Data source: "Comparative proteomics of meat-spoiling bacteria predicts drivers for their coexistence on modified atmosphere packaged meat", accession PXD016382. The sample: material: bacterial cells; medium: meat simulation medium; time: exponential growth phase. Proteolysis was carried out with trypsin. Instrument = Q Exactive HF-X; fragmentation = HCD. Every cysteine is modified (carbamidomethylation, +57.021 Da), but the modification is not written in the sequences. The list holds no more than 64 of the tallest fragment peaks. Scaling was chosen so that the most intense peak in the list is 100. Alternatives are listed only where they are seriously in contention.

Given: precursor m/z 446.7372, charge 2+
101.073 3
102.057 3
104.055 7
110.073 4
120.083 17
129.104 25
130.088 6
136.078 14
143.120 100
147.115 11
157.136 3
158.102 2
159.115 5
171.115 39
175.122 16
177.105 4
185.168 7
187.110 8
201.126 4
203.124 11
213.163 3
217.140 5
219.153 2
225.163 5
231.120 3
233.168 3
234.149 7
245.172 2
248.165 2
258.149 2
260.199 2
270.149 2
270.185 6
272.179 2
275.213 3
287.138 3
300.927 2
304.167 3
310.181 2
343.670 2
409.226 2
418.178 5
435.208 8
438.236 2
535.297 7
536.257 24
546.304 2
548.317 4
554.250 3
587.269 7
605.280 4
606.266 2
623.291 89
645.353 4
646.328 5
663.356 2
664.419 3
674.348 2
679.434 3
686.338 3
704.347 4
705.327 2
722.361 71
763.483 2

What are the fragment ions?
175.122 -> y1 +R, 304.167 -> y2 +E, 435.208 -> y3 +M, 536.257 -> y4 +T, 623.291 -> y5 +S, 722.361 -> y6 +V, 171.115 -> b2 +GI, 270.185 -> b3 +V, 287.138 -> y2-NH3, 418.178 -> y3-NH3, 605.280 -> y5-H2O, 606.266 -> y5-NH3, 704.347 -> y6-H2O, 705.327 -> y6-NH3, 409.226 -> y7-H2O++, 143.120 -> a2, 159.115 -> internal VS-CO, 185.168 -> internal IV-CO, 187.110 -> internal VS, 213.163 -> internal IV, 102.057 -> immonium E, 104.055 -> immonium M

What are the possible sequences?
{"GIVSTMER": "near certain, 99%"}

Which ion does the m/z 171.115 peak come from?
The signal at m/z 171.115 corresponds to b2, namely the first 2 residues (GI), charge 1+.

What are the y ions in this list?
y1, y2, y3, y4, y5 and y6.

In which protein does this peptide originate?
Threonine--tRNA ligase (thrS, A0A2R7ZZW9, Carnobacterium divergens), residues 520 to 527; the same sequence is also encoded elsewhere (other genes: 2).